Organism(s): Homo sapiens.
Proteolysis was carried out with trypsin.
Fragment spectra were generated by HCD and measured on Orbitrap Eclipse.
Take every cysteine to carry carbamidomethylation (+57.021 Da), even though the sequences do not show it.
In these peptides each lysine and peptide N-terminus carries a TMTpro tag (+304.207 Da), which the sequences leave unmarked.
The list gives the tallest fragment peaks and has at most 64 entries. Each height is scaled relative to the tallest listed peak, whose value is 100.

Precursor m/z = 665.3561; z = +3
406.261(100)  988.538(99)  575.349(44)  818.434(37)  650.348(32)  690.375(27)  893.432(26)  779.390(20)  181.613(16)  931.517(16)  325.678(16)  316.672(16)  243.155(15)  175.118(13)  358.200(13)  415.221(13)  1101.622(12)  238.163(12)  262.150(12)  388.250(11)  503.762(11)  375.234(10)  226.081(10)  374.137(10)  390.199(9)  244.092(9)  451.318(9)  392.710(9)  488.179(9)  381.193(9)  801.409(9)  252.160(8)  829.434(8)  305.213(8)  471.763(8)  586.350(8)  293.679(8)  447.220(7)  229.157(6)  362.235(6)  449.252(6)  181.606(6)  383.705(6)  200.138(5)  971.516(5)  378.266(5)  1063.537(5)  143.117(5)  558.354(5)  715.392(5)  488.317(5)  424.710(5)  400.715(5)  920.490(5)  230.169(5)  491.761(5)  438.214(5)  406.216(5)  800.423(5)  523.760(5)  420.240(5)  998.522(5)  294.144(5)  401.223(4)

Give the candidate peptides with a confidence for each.
1. TPM(ox)ENIGLQDSLLSR | 99%

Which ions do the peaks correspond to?
y1: 175.118
y2: 262.150
y3: 375.234
y4: 488.317
y5: 575.349
y6: 690.375
y7: 818.434
y8: 931.517
y9: 988.538
y10: 1101.622
b1: 406.261
b3: 650.348
b4: 779.390
b5: 893.432
b7: 1063.537
y7-H2O: 800.423
y7-NH3: 801.409
y7-H2O(2+): 400.715
y9-NH3: 971.516
b3-CH4SO: 586.350
b4-CH4SO: 715.392
b5-CH4SO: 829.434
a1: 378.266
internal EN-H2O: 226.081
internal EN: 244.092
internal PM(ox)E: 374.137
internal PM(ox)EN: 488.179
intact tag: 305.213

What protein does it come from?
DNA replication licensing factor MCM3 (MCM3, P25205), residues 464 to 478.

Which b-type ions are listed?
b1, b3, b4, b5 and b7.

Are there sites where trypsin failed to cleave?
None present.